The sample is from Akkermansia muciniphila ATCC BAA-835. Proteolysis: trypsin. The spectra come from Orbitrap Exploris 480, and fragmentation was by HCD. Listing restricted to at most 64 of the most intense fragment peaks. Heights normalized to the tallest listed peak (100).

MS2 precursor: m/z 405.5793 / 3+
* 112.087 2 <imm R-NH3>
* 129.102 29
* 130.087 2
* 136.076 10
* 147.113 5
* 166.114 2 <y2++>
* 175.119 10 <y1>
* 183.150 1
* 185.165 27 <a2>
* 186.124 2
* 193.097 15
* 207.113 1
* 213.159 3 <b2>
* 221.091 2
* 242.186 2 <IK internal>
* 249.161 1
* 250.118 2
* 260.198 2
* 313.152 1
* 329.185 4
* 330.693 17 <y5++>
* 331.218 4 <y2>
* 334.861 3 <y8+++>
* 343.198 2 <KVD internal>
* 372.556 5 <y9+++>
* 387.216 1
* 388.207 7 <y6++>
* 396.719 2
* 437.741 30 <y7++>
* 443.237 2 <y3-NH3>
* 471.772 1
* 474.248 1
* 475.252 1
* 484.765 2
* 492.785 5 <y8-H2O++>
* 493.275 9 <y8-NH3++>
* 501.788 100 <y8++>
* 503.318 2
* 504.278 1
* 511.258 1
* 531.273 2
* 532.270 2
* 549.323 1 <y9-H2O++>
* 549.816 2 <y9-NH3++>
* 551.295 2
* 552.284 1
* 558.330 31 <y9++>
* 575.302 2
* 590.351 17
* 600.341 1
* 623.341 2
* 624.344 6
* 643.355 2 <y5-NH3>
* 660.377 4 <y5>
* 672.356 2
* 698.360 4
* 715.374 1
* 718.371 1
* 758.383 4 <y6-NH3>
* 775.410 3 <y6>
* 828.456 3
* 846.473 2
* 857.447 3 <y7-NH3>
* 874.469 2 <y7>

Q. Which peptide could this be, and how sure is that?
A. VIKVDSIERR
Probability correct: 0.99